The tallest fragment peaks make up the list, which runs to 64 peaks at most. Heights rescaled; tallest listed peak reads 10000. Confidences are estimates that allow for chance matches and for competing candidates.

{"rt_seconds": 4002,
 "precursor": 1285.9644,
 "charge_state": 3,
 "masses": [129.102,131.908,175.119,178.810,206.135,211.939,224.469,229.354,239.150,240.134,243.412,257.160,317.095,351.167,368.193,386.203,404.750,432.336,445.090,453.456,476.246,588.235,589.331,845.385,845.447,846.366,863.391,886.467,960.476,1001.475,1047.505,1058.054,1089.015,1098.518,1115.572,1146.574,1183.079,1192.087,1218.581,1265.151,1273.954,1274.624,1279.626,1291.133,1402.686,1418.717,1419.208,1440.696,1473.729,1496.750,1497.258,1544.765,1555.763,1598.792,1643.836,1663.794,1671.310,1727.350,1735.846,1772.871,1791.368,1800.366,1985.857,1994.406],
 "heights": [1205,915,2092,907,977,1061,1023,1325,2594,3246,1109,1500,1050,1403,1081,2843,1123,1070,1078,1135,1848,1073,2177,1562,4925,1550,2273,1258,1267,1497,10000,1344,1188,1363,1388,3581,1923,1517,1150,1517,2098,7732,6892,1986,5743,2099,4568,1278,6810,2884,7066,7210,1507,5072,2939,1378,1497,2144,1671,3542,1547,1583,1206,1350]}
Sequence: QKEQFSDGVGYSWIDTLKEVAAQQVSDQQLETAR with an M+1 precursor (prob. 98%)
Measured neutral mass: 3854.871 Da (M+1 peak); Residues whose order the peaks leave open: Q1-K2, F5-D7, G8-V9, G10-S12, W13-I14, T16-K18, E31-A33
Peak identities:
mz,ion
175.119,y1
239.150,b2-H2O
240.134,b2-NH3
257.160,b2
368.193,b3-H2O
386.203,b3
476.246,y4
589.331,y5
845.385,b7-H2O
845.447,y7
846.366,b7-NH3
863.391,b7
960.476,y8
1001.475,b9-H2O
1047.505,y9
1058.054,y19 2+
1115.572,y20 2+
1146.574,y10
1183.079,b21-NH3 2+
1218.581,b22-NH3 2+
1265.151,y22 2+
1274.624,y11
1279.626,p-H2O 3+
1291.133,b23 2+
1402.686,y12
1418.717,y25 2+
1419.208,y25 2+ isotope
1473.729,y13
1496.750,y27 2+
1497.258,y27 2+ isotope
1544.765,y14
1643.836,y15
1671.310,y30 2+
1772.871,y16
1791.368,y32-NH3 2+

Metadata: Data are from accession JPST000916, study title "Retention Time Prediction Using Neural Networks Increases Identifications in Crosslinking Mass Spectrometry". Source species: Escherichia coli. Sample conditions: material: Fanconi anaemia monoubiquitin ligase complex; extract: SCX fractionation; fraction: SCX 17. Enzyme: trypsin. Spectra were acquired on Q Exactive.